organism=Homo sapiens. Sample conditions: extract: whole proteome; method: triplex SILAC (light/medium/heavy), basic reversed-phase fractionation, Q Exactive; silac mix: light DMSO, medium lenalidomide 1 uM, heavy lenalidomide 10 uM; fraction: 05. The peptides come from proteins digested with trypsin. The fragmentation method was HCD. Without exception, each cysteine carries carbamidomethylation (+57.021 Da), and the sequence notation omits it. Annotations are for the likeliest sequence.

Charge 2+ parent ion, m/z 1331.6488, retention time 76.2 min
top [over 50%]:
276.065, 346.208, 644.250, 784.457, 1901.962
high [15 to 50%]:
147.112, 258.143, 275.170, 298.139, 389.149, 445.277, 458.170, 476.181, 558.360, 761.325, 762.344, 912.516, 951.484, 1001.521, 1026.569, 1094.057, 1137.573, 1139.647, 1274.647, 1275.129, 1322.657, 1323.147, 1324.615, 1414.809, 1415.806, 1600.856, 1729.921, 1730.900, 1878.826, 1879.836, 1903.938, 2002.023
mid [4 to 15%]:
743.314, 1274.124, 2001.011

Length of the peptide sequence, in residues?
Its length is 23 residues.

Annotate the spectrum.
- y1 +K, 147.11
- y2 +Q, 275.17
- y3 +A, 346.21
- y4 +V, 445.28
- y5 +L, 558.36
- y7 +PE, 784.46
- y8 +Q, 912.52
- y9 +N, 1026.57
- y10 +L, 1139.65
- y12 +FK, 1414.81
- y14 +GE, 1600.86
- y15 +E, 1729.92
- y17 +GD, 1901.96
- y17++, 951.48
- y18 +V, 2001.01
- y19++ +W, 1094.06
- y20++ +S, 1137.57
- y22++ +CI, 1274.12
- b2 +DC, 276.07
- b3 +I, 389.15
- b4 +S, 476.18
- b6 +WV, 761.33
- b16, 1878.83
- y2-NH3, 258.14
- b4-H2O, 458.17
- b5-H2O, 644.25
- b6-H2O, 743.31
- y12 13C, 1415.81
- b16 13C, 1879.84
- y18 13C, 2002.02

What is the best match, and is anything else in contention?
DCISWVGDEGEFKLNQPELVAQK
Match confidence: very high, 99%

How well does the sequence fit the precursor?
The error is +3.2 ppm relative to the theoretical m/z of 1331.6445.

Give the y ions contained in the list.
y1, y2, y3, y4, y5, y7, y8, y9, y10, y12, y14, y15, y17, y18, y19, y20 and y22.